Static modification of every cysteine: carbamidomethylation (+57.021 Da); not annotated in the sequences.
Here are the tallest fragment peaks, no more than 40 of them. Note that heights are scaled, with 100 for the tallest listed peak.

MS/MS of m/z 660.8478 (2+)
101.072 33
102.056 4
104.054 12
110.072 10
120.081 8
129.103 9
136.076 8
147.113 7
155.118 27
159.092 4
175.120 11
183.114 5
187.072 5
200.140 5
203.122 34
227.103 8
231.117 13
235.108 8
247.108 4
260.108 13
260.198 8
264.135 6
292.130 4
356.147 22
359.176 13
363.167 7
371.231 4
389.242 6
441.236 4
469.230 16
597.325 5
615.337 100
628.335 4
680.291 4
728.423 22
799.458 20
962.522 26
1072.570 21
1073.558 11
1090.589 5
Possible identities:
1. VMQYAIPEELK	99%
Modifications: none
Formula: C60H97N13O18S
Mass error: +1.2 ppm
Intensity explained: 83%
Cleavages seen: 8 of 10
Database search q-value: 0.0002
Protein match: Latex clearing protein (lcp, A0ABY3YU38)
Location: 362-372
Observed mass: 1319.681 Da
Annotation:
Q immonium 101.072
E immonium 102.056
M immonium 104.054
y1-H2O 129.103
Y immonium 136.076
y1 147.113
a2 203.122
internal PE 227.103
b2 231.117
internal YA 235.108
internal MQ 260.108
y2 260.198
internal QY-CO 264.135
internal QY 292.130
internal PEE 356.147
b3 359.176
internal QYA 363.167
y3-H2O 371.231
y3 389.242
internal IPEE 469.230
y5-H2O 597.325
y5 615.337
y6 728.423
y7 799.458
y8 962.522
y9-H2O 1072.570
y9-NH3 1073.558
y9 1090.589

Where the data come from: Origin (species): Streptomyces rimosus subsp. rimosus. Sample details: material: cells. Proteins were cut into peptides with trypsin. The instrument in this experiment was Q Exactive HF. The software merged each recognised isotope cluster into one peak at charge 1.